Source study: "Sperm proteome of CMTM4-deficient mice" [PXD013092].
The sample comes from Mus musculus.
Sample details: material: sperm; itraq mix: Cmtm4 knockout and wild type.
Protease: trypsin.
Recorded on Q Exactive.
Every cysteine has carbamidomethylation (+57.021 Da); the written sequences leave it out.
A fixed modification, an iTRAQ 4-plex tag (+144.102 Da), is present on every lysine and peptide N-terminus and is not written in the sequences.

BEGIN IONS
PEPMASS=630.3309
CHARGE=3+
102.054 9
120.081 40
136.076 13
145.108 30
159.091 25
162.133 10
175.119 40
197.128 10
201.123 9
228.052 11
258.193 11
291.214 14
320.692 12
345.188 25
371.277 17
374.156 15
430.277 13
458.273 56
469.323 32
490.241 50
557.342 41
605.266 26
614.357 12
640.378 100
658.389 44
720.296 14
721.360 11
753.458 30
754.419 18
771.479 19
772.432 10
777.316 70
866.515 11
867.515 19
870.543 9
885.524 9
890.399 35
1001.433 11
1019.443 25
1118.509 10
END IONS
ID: EAIVTLVELGDDWER
Certainty: high
PTMs: only the fixed ones; Chemical formula: C81[13C]3H133N20[15N]O28; Error: +0.5 ppm; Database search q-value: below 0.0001; Precursor neutral mass: 1887.971 Da
Labelled peaks: 102.054 Imm-E | 145.108 tag ion | 159.091 Imm-W | 175.119 y1+ | 201.123 internal VT | 345.188 b2+ | 430.277 a3+ | 458.273 b3+ | 490.241 y3+ | 557.342 b4+ | 605.266 y4+ | 640.378 b5-H2O+ | 658.389 b5+ | 720.296 y5+ | 753.458 b6-H2O+ | 771.479 b6+ | 777.316 y6+ | 870.543 b7+ | 890.399 y7+ | 1001.433 y8-H2O+ | 1019.443 y8+ | 1118.509 y9+